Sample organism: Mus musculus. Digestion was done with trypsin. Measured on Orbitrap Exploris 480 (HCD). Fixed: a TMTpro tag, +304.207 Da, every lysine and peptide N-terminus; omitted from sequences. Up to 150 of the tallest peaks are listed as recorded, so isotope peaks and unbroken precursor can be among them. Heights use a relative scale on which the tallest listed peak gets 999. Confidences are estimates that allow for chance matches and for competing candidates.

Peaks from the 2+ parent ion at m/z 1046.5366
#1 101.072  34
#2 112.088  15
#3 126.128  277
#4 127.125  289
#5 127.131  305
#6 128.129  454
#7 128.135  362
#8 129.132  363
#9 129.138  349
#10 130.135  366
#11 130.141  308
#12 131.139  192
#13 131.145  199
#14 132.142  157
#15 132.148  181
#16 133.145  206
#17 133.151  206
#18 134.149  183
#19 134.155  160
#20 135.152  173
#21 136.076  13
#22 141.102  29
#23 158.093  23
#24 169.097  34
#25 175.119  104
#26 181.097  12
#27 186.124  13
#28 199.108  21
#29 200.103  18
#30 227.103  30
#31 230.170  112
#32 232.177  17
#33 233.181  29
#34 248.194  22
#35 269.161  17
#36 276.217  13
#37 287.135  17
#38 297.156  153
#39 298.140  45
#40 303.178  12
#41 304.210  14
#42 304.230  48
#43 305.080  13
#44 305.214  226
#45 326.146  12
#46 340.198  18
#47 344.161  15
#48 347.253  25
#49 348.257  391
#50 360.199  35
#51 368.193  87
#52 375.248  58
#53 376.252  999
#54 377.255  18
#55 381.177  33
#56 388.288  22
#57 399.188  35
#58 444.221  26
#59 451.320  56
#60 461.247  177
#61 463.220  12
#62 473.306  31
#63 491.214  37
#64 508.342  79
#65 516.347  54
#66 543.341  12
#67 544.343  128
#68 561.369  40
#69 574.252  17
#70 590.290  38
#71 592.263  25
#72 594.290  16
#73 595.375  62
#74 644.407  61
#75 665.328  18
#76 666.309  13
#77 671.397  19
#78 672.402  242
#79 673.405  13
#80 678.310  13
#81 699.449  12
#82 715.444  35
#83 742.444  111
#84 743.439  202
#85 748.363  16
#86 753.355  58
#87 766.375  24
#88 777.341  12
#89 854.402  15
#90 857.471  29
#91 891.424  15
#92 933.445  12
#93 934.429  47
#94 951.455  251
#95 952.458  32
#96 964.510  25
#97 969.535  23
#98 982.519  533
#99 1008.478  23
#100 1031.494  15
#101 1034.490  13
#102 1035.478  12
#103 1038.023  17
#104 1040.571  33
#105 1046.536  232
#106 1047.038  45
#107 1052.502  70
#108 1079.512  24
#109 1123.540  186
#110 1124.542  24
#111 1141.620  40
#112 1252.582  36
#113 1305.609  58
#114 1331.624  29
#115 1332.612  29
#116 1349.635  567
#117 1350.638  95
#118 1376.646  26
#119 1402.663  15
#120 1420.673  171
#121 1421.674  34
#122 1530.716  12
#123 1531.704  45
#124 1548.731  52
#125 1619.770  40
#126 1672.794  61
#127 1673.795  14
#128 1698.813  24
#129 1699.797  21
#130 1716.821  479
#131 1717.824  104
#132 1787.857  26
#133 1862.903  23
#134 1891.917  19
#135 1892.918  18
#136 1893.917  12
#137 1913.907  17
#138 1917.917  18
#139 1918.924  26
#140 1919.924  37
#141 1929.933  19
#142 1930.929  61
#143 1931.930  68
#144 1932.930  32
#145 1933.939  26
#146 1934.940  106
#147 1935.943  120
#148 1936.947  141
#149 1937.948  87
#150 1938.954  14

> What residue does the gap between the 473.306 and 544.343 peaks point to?
The gap equals 71.037 and corresponds to alanine (A), which has a residue mass of 71.037.

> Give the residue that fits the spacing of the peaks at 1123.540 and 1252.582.
The spacing comes out at 129.042. That corresponds to glutamate (E), residue mass 129.043.

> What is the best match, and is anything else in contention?
- APAQAPEATPTYETGQR (confident)

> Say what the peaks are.
imm Q 101.072; imm R-NH3 112.088; reporter ion 126.128; reporter ion 127.125; reporter ion 127.131; reporter ion 128.129; reporter ion 128.135; reporter ion 129.132; reporter ion 129.138; reporter ion 130.135; reporter ion 130.141; reporter ion 131.139; reporter ion 131.145; reporter ion 132.142; reporter ion 132.148; reporter ion 133.145; reporter ion 133.151; reporter ion 134.149; reporter ion 134.155; reporter ion 135.152; imm Y 136.076; internal-PA-CO 141.102; y1-NH3+ 158.093; internal-PA 169.097; y1+ 175.119; internal-TP-H2O 181.097; internal-TP 199.108; internal-AQ 200.103; internal-PE 227.103; internal-TGQ 287.135; internal-PAQ 297.156; internal-APE 298.140; y2+ 303.178; tag ion 305.214; a1+ 348.257; y3+ 360.199; internal-PAQA 368.193; b1+ 376.252; b1+ M+1 377.255; internal-PEAT 399.188; y4-NH3+ 444.221; y4+ 461.247; internal-TPTY 463.220; b2+ 473.306; internal-PTYE 491.214; a3+ 516.347; b3+ 544.343; y5+ 590.290; internal-PTYET 592.263; internal-PAQAPE 594.290; a4+ 644.407; b4+ 672.402; b4+ M+1 673.405; a5+ 715.444; b5+ 743.439; y6+ 753.355; y7+ 854.402; y8-H2O+ 933.445; y8-NH3+ 934.429; y8+ 951.455; y8+ M+1 952.458; b7+ 969.535; y9-H2O+ 1034.490; y9-NH3+ 1035.478; precursor-NH3++ 1038.023; b8+ 1040.571; precursor++ 1046.536; precursor++ M+1 1047.038; y9+ 1052.502; y10+ 1123.540; y10+ M+1 1124.542; b9+ 1141.620; y11+ 1252.582; y12-H2O+ 1331.624; y12-NH3+ 1332.612; y12+ 1349.635; y12+ M+1 1350.638; y13-H2O+ 1402.663; y13+ 1420.673; y13+ M+1 1421.674; y14-H2O+ 1530.716; y14-NH3+ 1531.704; y14+ 1548.731; y15+ 1619.770; y16-H2O+ 1698.813; y16+ 1716.821; y16+ M+1 1717.824

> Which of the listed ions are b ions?
b1, b2, b3, b4, b5, b7, b8 and b9.

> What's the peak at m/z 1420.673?
Peak m/z 1420.673 -> y13+: the last 13 residues (APEATPTYETGQR), charge 1+.

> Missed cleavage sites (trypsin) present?
Missed cleavages: none.